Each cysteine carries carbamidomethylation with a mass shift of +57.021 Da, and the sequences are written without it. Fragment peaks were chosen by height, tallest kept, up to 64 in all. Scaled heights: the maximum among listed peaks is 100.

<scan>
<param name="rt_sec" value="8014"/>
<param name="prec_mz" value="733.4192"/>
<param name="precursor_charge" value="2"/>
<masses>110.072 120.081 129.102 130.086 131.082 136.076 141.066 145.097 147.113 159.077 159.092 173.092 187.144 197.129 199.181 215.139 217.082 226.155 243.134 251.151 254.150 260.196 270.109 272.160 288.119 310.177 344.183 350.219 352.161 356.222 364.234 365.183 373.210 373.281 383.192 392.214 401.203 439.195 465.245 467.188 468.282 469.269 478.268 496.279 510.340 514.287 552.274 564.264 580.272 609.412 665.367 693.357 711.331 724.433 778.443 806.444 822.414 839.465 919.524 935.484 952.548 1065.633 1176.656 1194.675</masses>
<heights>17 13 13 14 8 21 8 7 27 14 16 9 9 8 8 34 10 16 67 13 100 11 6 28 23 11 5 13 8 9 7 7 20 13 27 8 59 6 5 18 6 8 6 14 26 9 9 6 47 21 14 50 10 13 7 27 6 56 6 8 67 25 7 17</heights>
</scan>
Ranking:
  GTIEILN[Deamidated]DVHLIK (confidence 99%)
PTMs: deamidation on N7
Formula: C66H112N16O21
Calculated monoisotopic mass: 1464.8188 Da
Mass error: +3.4 ppm
Cleavages seen: 11 of 12
Taxon: Caenorhabditis elegans
Stretches of unproven order: G1-T2
Peak labels:
  147.113 y1
  260.196 y2
  373.281 y3
  510.340 y4
  609.412 y5
  724.433 y6
  839.465 y7
  952.548 y8
  1065.633 y9
  1194.675 y10
  159.077 b2
  272.160 b3
  401.203 b4
  514.287 b5
  129.102 y1-H2O
  130.086 y1-NH3
  1176.656 y10-H2O
  141.066 b2-H2O
  254.150 b3-H2O
  383.192 b4-H2O
  496.279 b5-H2O
  131.082 a2
  373.210 a4
  187.144 int TI-CO
  197.129 int TI-H2O
  215.139 int TI
  243.134 int IE
  251.151 int HL
  344.183 int TIE
  350.219 int VHL
  352.161 int DVH
  364.234 int HLI
  465.245 int DVHL
  467.188 int N[Deamidated]DVH
  110.072 immonium H

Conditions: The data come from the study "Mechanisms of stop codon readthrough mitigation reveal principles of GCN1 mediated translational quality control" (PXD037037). The study covers Caenorhabditis elegans and Homo sapiens. Protease for the digest: trypsin. Which instrument and fragmentation? Q Exactive HF and HCD.